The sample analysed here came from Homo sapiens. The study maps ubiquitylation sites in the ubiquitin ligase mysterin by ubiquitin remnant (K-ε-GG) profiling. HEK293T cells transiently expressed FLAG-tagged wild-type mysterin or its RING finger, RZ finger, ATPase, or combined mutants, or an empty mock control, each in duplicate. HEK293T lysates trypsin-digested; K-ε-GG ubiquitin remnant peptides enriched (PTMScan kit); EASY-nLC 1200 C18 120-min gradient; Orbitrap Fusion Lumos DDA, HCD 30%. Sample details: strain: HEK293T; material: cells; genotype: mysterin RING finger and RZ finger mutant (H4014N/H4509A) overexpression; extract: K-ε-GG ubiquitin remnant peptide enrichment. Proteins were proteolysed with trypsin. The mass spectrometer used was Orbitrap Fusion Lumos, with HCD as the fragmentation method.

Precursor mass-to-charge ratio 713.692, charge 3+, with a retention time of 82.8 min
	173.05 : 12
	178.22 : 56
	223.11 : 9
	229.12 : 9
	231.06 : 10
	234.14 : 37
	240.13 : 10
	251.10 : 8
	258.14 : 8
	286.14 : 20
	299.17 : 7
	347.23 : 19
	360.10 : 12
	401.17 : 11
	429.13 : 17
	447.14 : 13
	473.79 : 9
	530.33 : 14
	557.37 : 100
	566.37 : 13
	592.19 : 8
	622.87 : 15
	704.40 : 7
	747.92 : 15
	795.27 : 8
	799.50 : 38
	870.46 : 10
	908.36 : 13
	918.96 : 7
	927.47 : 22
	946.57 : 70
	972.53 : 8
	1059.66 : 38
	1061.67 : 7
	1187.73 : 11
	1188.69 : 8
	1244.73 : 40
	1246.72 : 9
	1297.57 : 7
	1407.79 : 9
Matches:
- DGIDDESYGQIFK[GG]PIISK (0.99)
Explained intensity: 77%
Backbone bonds with an ion: 13 of 17
Protein: Histone deacetylase 2 (HDAC2, Q92769)
Residues: 231-248
Neutral mass: 2138.054 Da
Order not shown by the fragments: D1-G2, D5-E6, P14-I15, S17-K18
Ion assignments:
y5: 557.37
y7: 946.57
y10: 1244.73
y6: 799.50
y8: 1059.66
y2: 234.14
y15++: 927.47
b3: 286.14
y3: 347.23
y10++: 622.87
y12++: 747.92
y8++: 530.33
internal-DDES: 447.14
internal-K[GG]PII: 566.37
internal-DDE: 360.10
b2: 173.05
y9: 1187.73
b4: 401.17
internal-DD: 231.06
internal-ID: 229.12
y11: 1407.79
internal-SY-CO: 223.11
y7++: 473.79
internal-SY: 251.10
a3: 258.14
y15-NH3++: 918.96
y11++: 704.40